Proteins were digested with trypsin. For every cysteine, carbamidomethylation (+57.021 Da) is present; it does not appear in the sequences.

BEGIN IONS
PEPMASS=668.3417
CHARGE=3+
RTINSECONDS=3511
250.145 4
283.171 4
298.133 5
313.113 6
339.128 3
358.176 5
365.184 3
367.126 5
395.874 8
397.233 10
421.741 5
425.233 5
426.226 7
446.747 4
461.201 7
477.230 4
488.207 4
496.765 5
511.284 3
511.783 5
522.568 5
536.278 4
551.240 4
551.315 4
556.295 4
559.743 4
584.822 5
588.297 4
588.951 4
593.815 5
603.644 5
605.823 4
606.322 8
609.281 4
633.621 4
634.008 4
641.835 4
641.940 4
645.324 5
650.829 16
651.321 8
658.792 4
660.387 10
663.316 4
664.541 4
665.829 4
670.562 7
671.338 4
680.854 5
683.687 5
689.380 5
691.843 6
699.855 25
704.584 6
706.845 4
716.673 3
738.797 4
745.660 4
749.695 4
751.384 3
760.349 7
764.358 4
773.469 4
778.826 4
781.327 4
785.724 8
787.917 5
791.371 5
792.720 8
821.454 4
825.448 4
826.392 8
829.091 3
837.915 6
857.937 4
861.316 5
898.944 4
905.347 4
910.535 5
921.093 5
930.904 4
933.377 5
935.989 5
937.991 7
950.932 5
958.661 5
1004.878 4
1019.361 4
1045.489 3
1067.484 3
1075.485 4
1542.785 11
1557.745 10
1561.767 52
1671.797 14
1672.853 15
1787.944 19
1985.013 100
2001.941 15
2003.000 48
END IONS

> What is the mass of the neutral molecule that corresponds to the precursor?
2002.003 Da, found by subtracting 1.00728 from the m/z and multiplying the difference by 3.

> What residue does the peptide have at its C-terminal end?
K, that is, lysine.

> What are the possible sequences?
QSLIYGMGDQHLDIVVSK (0.99)

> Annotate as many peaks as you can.
b4-NH3 425.23; y9-NH3++ 511.28; b5-NH3 588.30; y11++ 605.82; b6-NH3 645.32; y6 660.39; b12-H2O++ 663.32; y12++ 671.34; y13++ 699.86; y7 773.47; y15++ 837.92; y8 910.54; y17++ 937.99; b10-H2O 1075.49; y14 1561.77; y16 1787.94

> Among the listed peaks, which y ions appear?
y6, y7, y8, y11, y12, y13, y14, y15, y16 and y17.

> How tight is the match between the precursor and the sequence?
theoretical_mz=668.3471; error=-8.0 ppm.